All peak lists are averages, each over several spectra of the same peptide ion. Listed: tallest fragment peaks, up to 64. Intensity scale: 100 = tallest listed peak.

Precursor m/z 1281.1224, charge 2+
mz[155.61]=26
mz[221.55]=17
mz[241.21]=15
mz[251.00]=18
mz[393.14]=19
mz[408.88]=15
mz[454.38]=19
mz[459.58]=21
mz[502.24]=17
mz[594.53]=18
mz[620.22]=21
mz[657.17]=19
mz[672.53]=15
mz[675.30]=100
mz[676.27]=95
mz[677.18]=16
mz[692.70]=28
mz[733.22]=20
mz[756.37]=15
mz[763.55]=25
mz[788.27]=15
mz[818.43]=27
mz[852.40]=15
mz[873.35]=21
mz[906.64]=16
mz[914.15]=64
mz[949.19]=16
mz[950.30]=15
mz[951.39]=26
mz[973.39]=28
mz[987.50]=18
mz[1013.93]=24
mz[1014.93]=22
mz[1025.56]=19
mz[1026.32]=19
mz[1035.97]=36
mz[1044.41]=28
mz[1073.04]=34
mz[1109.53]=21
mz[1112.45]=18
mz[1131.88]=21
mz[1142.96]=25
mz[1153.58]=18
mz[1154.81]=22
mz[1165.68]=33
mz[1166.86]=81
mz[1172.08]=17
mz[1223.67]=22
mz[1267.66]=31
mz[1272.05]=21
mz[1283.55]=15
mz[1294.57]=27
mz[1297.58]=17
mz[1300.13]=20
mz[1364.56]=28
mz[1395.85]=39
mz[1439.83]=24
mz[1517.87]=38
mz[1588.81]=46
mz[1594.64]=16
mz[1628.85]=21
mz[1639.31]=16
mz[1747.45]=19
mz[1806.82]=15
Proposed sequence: MMIDEDTHAHLTPEAIPELLER
Match confidence: 90%
Modifications: none | Matched intensity: 33% | Cleavages seen: 9 of 21 | Protein: NADH-quinone oxidoreductase subunit E (nuoE, P0AFD1) | Order taken from the database: M1-D4, T7-H8, H10-L11, P13-I16, P17-L19, L20-R22
Ions assigned: 620.22 = b5; 756.37 = y6; 818.43 = b7-H2O; 852.40 = y7-NH3; 914.15 = y16++; 973.39 = b8; 1026.32 = b9-H2O; 1035.97 = y18++; 1044.41 = b9; 1073.04 = b19++; 1153.58 = a10; 1166.86 = y10; 1267.66 = y11; 1272.05 = p-H2O++; 1294.57 = b11; 1517.87 = y13; 1588.81 = y14

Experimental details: This sample is of Escherichia coli origin. Ions fragmented via HCD. Expect fragment mass errors of up to 0.5 m/z.